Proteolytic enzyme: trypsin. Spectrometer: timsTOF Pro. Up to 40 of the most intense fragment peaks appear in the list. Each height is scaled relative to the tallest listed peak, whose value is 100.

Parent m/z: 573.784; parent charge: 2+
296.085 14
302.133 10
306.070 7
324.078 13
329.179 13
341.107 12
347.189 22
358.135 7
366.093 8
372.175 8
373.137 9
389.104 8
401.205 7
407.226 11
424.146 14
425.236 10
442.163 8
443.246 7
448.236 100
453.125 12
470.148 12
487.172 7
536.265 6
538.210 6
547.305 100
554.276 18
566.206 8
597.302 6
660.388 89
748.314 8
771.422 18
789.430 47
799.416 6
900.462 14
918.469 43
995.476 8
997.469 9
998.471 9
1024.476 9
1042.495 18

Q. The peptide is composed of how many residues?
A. It contains 10 residues.

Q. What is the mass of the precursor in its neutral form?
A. 1145.553 Da, found by subtracting 1.00728 from the m/z and multiplying the difference by 2.

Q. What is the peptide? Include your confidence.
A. NNEELVTEAK (prob. 99%)

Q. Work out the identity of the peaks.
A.
y3 347.19
y4 448.24
y5 547.31
y6 660.39
y7 789.43
y8 918.47
b3 358.14
b4 487.17
y3-H2O 329.18
y7-H2O 771.42
y8-H2O 900.46
b3-NH3 341.11
b4-NH3 470.15
int(TEA) 302.13
int(EEL) 372.18
int(ELVT) 443.25

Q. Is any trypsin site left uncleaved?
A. It has none.

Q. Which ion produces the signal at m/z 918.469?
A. mz=918.469; ion=y8; description=the last 8 residues (EELVTEAK), charge 1+

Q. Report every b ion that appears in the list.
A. b3 and b4.